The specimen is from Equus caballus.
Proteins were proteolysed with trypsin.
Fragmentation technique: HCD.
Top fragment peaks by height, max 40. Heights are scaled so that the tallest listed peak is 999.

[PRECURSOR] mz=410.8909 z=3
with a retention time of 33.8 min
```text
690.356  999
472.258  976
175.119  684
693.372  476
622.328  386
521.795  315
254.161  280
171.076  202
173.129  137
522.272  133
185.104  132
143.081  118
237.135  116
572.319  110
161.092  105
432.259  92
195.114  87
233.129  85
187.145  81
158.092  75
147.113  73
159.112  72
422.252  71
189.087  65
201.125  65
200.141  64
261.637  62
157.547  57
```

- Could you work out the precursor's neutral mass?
  The expression (m/z − 1.00728) × 3 evaluates to 1229.651 Da.

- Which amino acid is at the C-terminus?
  It is arginine (R).

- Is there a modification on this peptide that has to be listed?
  None to report.

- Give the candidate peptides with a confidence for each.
  STVPRPAPYSR 99%

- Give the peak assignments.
  175.119 y1; 522.272 y4; 261.637 y4^2; 690.356 y6; 472.258 y8^2; 521.795 y9^2; 572.319 y10^2; 189.087 b2; 158.092 y1-NH3; 171.076 b2-H2O; 161.092 a2; 173.129 int TV-CO; 201.125 int TV; 254.161 int PR; 422.252 int PRPA